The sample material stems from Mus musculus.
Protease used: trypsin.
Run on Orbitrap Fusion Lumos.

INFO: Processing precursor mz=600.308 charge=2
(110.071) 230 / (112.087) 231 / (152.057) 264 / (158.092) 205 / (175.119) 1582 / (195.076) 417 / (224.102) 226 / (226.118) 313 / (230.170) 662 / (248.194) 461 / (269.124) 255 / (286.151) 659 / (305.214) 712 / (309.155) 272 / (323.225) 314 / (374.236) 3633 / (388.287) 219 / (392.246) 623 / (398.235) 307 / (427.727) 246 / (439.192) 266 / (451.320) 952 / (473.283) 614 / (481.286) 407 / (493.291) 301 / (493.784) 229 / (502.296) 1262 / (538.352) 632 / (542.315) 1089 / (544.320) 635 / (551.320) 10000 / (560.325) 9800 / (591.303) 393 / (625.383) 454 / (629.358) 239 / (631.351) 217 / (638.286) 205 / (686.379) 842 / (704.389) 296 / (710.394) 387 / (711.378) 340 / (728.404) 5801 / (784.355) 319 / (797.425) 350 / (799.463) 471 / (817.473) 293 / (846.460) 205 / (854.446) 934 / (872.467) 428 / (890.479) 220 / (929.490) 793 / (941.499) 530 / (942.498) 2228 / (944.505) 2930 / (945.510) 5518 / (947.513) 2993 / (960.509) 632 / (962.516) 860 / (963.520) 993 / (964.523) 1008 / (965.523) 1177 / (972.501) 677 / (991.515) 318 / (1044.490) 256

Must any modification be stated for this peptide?
Yes. To be listed: a TMTpro tag on the N-terminus and phosphorylation on S1.

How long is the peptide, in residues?
8 residues in total.

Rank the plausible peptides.
(+304.21)-S(+79.97)PSAGIQR
Match confidence: secure
Other contenders: none close

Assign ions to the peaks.
112.09 -> immonium R-NH3; 158.09 -> y1-NH3+; 175.12 -> y1+; 286.15 -> y2-NH3+; 305.21 -> cleaved tag; 473.28 -> y4+; 544.32 -> y5+; 551.32 -> parent-H3PO4++; 591.30 -> parent-H2O++; 629.36 -> b4-H3PO4+; 631.35 -> y6+; 638.29 -> b3-H2O+; 686.38 -> b5-H3PO4+; 710.39 -> y7-H2O+; 711.38 -> y7-NH3+; 728.40 -> y7+; 784.36 -> b5+; 799.46 -> b6-H3PO4+

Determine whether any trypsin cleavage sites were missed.
There are none.

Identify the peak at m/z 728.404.
Ion y7+ is the peak at m/z 728.404: the last 7 residues (PSAGIQR), charge 1+.

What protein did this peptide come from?
Cell division cycle-associated protein 3 (Cdca3, Q99M54), residues 29 to 36.

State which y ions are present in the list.
y1, y4, y5, y6 and y7.